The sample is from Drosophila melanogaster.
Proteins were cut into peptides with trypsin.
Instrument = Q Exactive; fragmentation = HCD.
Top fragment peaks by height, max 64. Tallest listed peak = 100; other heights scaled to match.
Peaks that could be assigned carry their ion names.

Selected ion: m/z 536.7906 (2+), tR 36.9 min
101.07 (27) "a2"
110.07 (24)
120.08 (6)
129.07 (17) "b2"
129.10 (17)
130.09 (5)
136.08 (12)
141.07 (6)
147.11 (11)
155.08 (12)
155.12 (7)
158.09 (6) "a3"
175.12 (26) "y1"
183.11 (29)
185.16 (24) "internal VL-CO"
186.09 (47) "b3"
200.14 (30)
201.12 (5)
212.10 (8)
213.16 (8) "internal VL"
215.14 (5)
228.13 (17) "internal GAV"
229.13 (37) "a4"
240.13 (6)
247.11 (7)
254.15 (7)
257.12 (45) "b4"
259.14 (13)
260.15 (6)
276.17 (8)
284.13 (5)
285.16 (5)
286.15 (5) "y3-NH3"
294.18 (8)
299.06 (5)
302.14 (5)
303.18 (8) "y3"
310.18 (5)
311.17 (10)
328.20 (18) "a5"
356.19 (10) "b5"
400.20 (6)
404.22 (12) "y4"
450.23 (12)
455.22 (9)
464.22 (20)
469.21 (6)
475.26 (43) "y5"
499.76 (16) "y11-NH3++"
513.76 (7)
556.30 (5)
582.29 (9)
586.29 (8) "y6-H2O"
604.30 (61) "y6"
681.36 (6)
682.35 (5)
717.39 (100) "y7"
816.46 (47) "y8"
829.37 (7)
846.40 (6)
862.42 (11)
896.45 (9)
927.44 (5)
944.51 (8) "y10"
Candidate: GAGAVLEATAGR
Confidence in the match: 99%
Calculated mass: 1071.5673 Da; From protein: Twenty-four, isoform B (tyf, Q9W4M7); Species: Drosophila melanogaster; Order not fixed by the main ion series: G1-A2, A10-G11